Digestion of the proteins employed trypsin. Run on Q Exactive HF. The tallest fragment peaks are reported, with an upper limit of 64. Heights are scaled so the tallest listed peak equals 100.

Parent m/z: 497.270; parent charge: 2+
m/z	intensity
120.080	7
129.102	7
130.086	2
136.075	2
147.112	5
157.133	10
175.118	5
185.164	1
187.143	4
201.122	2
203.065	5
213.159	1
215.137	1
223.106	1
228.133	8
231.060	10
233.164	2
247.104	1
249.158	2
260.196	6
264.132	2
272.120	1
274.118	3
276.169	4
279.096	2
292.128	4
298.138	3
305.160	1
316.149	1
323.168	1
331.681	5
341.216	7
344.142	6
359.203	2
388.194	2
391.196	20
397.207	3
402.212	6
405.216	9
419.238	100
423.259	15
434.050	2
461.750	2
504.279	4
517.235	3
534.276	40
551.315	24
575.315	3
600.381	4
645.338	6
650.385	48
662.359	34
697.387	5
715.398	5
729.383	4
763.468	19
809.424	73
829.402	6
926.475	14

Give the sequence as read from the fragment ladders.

The precursor's neutral mass is 992.525 Da, given m/z 497.270 and charge 2+.

y ions, from the C-terminus, starting at water plus a proton (19.018):
y1 147.112: +128.094 = K
y2 260.196: +113.084 = L/I
y3 423.259: +163.063 = Y
y4 551.315: +128.056 = Q
y5 650.385: +99.070 = V
y6 763.468: +113.083 = L/I
MH+ - last y ion: 230.06 = a mass that would fit D + D

b series, read from the N-terminus, beginning at a proton (1.007):
b2 231.060: +230.053 = a mass that would fit D + D
b3 344.142: +113.082 = L/I

Sequence with mass gaps: [230.053]LVQYLK. I and L are not distinguished.

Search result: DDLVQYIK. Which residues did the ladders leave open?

230.053: DD, 230.054 by calculation
Peptide mass: 992.518 Da (calculated).

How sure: probable
Annotation:
  129.102 y1-H2O
  130.086 y1-NH3
  136.075 imm(Y)
  147.112 y1
  203.065 a2
  231.060 b2
  260.196 y2
  316.149 a3
  341.216 int. LVQ
  344.142 b3
  391.196 int. VQY
  423.259 y3
  504.279 int. LVQY
  551.315 y4
  650.385 y5
  763.468 y6
  829.402 b7-H2O